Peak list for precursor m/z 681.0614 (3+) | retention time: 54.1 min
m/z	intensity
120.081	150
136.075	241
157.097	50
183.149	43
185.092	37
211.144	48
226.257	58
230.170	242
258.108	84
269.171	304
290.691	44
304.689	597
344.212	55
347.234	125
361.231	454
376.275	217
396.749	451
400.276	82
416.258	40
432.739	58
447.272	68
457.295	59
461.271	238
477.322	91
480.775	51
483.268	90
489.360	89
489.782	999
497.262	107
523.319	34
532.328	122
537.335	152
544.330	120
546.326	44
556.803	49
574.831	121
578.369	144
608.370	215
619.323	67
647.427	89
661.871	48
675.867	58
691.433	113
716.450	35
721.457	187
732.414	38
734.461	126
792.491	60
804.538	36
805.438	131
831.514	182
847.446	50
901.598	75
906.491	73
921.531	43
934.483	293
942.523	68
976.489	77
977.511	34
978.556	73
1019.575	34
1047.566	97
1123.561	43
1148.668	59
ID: (tmt)-YSLRDEFPLLTTK(tmt)
Match confidence: 99%
Calculated monoisotopic mass: 2040.1661 Da
Mass error: -1.8 ppm
Protein match: Thymidylate synthase (TYMS, P04818)
Residues: 65-77
Species: Homo sapiens
Stretches of unproven order: Y1-D5
Fragment matches: 120.081: imm. F, 136.075: imm. Y, 230.170: intact tag, 376.275: y1, 432.739: b5(2+), 477.322: y2, 497.262: b6(2+), 578.369: y3, 619.323: b8(2+), 675.867: b9(2+), 732.414: b10(2+), 804.538: y5, 847.446: b5-NH3, 901.598: y6, 976.489: b6-NH3, 1123.561: b7-NH3

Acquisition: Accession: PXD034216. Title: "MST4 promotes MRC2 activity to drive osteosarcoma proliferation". The sample analysed here came from Homo sapiens. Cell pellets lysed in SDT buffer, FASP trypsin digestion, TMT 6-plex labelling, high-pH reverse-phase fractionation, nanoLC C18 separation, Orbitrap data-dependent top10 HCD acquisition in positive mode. Proteins were subjected to digestion with trypsin. Measured on Orbitrap Fusion (HCD).